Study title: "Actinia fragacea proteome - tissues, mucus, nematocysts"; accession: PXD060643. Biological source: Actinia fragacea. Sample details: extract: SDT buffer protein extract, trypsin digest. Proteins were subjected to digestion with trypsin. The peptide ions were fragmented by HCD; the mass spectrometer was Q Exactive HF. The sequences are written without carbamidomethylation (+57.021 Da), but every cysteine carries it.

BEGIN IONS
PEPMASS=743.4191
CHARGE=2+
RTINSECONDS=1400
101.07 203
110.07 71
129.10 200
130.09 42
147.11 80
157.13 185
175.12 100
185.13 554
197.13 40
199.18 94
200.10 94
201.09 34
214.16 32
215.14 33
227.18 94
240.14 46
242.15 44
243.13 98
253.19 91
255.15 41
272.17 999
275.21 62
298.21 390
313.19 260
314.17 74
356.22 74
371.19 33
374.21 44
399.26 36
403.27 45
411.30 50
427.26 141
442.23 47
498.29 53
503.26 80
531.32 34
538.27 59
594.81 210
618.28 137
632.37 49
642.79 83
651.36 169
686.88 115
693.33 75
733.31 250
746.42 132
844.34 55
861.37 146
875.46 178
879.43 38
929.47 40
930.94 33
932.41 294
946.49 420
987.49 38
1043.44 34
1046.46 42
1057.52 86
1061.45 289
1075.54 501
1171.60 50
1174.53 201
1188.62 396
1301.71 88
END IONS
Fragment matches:
* 101.07 = imm(Q)
* 129.10 = y1-H2O
* 130.09 = y1-NH3
* 147.11 = y1
* 157.13 = a2
* 185.13 = b2
* 199.18 = IL-CO internal
* 201.09 = EA internal
* 215.14 = LE-CO internal
* 227.18 = IL internal
* 243.13 = LE internal
* 275.21 = y2
* 298.21 = b3
* 314.17 = LEA internal
* 356.22 = ILE internal
* 403.27 = y3
* 411.30 = b4
* 427.26 = AILE internal
* 531.32 = y4
* 538.27 = y9 2+
* 594.81 = y10 2+
* 632.37 = y5
* 651.36 = y11 2+
* 686.88 = y12 2+
* 746.42 = y6
* 875.46 = y7
* 929.47 = y8-NH3
* 946.49 = y8
* 1057.52 = y9-H2O
* 1075.54 = y9
* 1171.60 = y10-NH3
* 1188.62 = y10
* 1301.71 = y11
Proposed sequence: IAILEAENTQQKK (confident)
Monoisotopic mass: 1484.8199 Da
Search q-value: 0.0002
Protein: Major antigen-like (LOC116302485, A0A6P8ILG1)
Residues: 985-997
Measured neutral mass: 1484.824 Da